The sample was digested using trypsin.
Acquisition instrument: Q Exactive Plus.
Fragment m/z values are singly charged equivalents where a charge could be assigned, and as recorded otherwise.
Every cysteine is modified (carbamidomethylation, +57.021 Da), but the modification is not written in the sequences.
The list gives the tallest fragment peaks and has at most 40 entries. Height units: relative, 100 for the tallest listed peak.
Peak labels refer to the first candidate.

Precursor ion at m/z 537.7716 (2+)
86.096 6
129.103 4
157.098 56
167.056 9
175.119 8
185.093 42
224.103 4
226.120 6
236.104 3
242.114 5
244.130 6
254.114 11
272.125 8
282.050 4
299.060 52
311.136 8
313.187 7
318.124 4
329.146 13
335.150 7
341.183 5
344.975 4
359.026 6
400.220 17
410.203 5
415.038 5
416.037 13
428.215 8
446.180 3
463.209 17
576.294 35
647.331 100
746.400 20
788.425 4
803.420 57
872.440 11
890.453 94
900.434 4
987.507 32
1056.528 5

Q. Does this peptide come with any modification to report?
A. No, nothing to report.

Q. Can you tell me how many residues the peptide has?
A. Its length is 10 residues.

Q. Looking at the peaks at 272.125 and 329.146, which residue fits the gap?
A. Gap of 57.021 observed, consistent with residue mass 57.021 for glycine (G).

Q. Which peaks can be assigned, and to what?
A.
175.12 y1+ +R
335.15 y2+ +C
463.21 y3+ +Q
576.29 y4+ +L
647.33 y5+ +A
746.40 y6+ +V
803.42 y7+ +G
890.45 y8+ +S
987.51 y9+ +P
185.09 b2+ +SP
272.13 b3+ +S
329.15 b4+ +G
428.22 b5+ +V
900.43 b9+
318.12 y2-NH3+
446.18 y3-NH3+
872.44 y8-H2O+
254.11 b3-H2O+
311.14 b4-H2O+
410.20 b5-H2O+
157.10 a2+
244.13 a3+
400.22 a5+
224.10 int(PSG-H2O)
242.11 int(PSG)
313.19 int(ALQ)
341.18 int(PSGV)
86.10 Imm-L/I

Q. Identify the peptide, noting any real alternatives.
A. SPSGVALQCR, 0.99

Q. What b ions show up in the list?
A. b2, b3, b4, b5 and b9.

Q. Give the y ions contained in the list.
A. y1, y2, y3, y4, y5, y6, y7, y8 and y9.

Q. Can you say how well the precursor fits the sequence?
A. Error in ppm: -0.1 (calculated m/z 537.7717).

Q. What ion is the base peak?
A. m/z 647.331 is due to y5+, that is, the last 5 residues (ALQCR), charge 1+.